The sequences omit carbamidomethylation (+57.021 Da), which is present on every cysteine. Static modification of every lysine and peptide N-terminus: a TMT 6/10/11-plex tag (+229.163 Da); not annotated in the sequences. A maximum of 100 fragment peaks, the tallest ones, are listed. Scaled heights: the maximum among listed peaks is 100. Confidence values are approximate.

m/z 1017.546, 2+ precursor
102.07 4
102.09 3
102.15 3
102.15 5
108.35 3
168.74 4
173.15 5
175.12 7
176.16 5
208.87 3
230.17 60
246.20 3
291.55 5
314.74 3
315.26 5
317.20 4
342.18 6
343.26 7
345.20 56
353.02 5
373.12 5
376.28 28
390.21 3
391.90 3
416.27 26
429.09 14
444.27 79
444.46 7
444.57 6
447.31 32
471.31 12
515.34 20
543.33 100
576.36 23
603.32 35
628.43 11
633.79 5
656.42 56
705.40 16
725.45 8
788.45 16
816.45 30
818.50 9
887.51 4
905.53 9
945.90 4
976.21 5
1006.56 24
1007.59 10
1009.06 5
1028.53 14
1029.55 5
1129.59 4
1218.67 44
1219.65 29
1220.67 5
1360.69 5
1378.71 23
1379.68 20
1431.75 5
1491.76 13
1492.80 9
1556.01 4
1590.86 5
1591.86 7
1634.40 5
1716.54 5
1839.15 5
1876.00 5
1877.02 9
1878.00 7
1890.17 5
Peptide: DVVICPDTSLEEAK, 99%
PTMs: only the fixed ones
Monoisotopic mass: 2033.0757 Da
Share of listed intensity explained: 58%
Species: Rattus norvegicus
Precursor neutral mass: 2033.077 Da
Fragment assignments:
  230.17 whole tag
  317.20 a1
  345.20 b1
  373.12 internal CPD
  376.28 y1
  416.27 a2
  444.27 b2
  447.31 y2
  515.34 a3
  543.33 b3
  576.36 y3
  656.42 b4
  705.40 y4
  788.45 a5
  816.45 b5
  1006.56 y7
  1028.53 b7
  1491.76 y11

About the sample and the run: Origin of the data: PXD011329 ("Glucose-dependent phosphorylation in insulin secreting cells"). The specimen is from Rattus norvegicus. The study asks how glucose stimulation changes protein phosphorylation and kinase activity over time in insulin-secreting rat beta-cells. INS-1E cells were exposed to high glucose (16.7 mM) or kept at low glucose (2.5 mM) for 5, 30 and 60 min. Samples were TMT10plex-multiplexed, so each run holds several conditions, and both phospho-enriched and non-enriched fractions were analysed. RIPA lysis, TCEP reduction, iodoacetamide alkylation, methanol/chloroform precipitation, trypsin/LysC digestion, TMT10plex labelling and pooling, TiO2 phosphopeptide enrichment; nano RP-LC MS/MS on an LTQ Orbitrap Elite with C18 PepMap columns. Recorded for this sample: strain: INS-1E; material: cell lysate; medium: Krebs-Ringer bicarbonate HEPES buffer; multiplexed conditions: high glucose 16.7 mM and low glucose 2.5 mM at 5, 30 and 60 min. The proteins were cleaved with trypsin. Instrument | LTQ Orbitrap Elite.